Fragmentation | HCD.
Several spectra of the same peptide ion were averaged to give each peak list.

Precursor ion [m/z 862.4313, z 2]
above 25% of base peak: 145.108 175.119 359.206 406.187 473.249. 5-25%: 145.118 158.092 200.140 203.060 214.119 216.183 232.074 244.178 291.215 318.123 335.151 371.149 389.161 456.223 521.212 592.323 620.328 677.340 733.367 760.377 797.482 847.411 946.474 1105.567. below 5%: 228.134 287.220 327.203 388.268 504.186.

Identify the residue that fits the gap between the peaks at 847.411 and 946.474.
gap=99.063; residue=valine (V); residue mass=99.068

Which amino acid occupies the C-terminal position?
R = arginine.

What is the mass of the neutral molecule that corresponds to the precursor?
That works out to 1722.848 Da: (m/z − 1.00728) × 2.

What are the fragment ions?
145.108: whole tag | 158.092: y1-17 | 175.119: y1 | 200.140: int(NL-28) | 214.119: int(VN) | 216.183: a1 | 228.134: int(NL) | 232.074: int(AC[Carbamidomethyl]) | 244.178: b1 | 318.123: y2-17 | 327.203: int(VNL) | 335.151: y2 | 359.206: b2 | 389.161: y3-17 | 406.187: y3 | 456.223: b3-17 | 473.249: b3 | 504.186: y4-17 | 521.212: y4 | 677.340: b5 | 733.367: y6 | 760.377: b6-18 | 847.411: y7 | 946.474: y8

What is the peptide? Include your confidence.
{"[iTRAQ4plex]-VDNFGTVNLVDAC[Carbamidomethyl]R": "99%"}